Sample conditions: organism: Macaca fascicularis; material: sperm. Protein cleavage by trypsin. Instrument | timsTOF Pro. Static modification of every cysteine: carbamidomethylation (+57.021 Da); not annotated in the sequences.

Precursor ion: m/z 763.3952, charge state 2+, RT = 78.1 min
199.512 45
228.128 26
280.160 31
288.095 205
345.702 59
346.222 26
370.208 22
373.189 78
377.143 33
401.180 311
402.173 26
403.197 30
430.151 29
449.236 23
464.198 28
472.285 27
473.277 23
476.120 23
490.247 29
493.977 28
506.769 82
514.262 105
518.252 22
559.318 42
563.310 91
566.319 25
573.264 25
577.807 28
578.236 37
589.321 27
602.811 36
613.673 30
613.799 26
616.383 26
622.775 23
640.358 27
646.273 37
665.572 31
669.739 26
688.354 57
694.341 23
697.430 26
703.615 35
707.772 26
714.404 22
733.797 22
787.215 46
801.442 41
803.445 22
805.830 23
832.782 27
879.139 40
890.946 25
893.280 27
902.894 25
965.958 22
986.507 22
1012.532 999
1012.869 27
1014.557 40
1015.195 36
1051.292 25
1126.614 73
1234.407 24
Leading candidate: [Acetyl]-MNLLPNIESPVTR
Conf.: possible
Also possible: [Acetyl]-MNLLPNLESPVTR (possible)
These differ only by I and L, which have the same mass.
Neutral mass: 1524.776 Da
Labelled peaks (best match): 472.285: y4+, 559.318: y5+, 688.354: y6+, 801.442: y7+, 1012.532: y9+, 506.769: y9++, 563.310: y10++, 288.095: b2+, 401.180: b3+, 514.262: b4+, 449.236: y8-H2O++, 373.189: a3+